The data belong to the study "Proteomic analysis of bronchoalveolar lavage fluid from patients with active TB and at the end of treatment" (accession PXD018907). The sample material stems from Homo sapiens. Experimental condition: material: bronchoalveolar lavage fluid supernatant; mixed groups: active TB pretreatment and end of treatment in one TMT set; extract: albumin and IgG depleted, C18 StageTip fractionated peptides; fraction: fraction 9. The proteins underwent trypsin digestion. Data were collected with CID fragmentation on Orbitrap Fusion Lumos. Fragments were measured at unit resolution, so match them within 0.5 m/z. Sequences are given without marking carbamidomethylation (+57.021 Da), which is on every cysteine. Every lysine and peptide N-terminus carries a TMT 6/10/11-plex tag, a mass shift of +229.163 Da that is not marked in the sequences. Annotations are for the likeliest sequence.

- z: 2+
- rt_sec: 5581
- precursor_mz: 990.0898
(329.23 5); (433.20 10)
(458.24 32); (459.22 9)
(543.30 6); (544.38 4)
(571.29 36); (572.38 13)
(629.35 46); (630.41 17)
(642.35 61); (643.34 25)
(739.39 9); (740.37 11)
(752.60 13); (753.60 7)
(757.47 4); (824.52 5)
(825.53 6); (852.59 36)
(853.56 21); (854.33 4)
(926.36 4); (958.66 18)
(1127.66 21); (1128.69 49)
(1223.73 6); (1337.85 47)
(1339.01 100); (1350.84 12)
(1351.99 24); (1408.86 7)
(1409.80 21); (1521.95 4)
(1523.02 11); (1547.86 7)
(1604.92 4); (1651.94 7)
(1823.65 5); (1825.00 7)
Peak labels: 642.35 [b4+], 1337.85 [y10+], 629.35 [y4+], 571.29 [b3+], 852.59 [b6+], 458.24 [b2+], 643.34 [b4+ isotope], 1127.66 [y8+], 853.56 [b6+ isotope], 630.41 [y4+ isotope], 752.60 [y12-H2O++], 572.38 [b3+ isotope], 1350.84 [b10+], 740.37 [y5-NH3+], 433.20 [y2+], 739.39 [b5+], 459.22 [b2+ isotope], 1408.86 [y11+], 543.30 [a3+], 1223.73 [y9-NH3+], 824.52 [a6+], 329.23 [b1+], 757.47 [y5+], 1521.95 [y12+], 926.36 [y6-NH3+]
First choice: VELAPLPSWQPVGK 99%
Mods: only the fixed ones | Elemental formula: C88[13C]8H153N19[15N]2O23 | Monoisotopic mass: 1978.1657 Da | Precursor mass error: -0.3 ppm | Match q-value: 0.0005 | Protein's organism: Homo sapiens